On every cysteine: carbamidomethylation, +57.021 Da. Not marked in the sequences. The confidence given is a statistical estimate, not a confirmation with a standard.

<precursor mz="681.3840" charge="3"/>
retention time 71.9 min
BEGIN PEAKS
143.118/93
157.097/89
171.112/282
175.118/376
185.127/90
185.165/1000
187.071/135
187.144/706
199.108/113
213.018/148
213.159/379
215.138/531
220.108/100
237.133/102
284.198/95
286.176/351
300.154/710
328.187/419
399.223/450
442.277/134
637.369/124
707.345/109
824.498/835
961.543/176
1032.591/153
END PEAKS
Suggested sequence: VIDALVAQAEAHPTAILPGR (0.90)
Theoretical neutral mass: 2041.1320 Da
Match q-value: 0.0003
Observed mass: 2041.130 Da
Order not fixed by the main ion series: V1-I2, L5-E10, A11-H12, P13-I16, L17-G19
Fragment ions: VA-CO internal (143.118), VA internal (171.112), y(1) (175.118), AL internal (185.127), a(2) (185.165), DA internal (187.071), PT internal (199.108), b(2) (213.159), ALV internal (284.198), TAI internal (286.176), IDA internal (300.154), b(3) (328.187), b(4) (399.223), y(4) (442.277), y(8) (824.498), y(10) (1032.591)

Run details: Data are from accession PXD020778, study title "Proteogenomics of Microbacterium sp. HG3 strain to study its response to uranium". Taxon: Microbacterium sp. Sample conditions: strain: HG3. The enzyme used for digestion was trypsin. MS instrument: Q Exactive HF.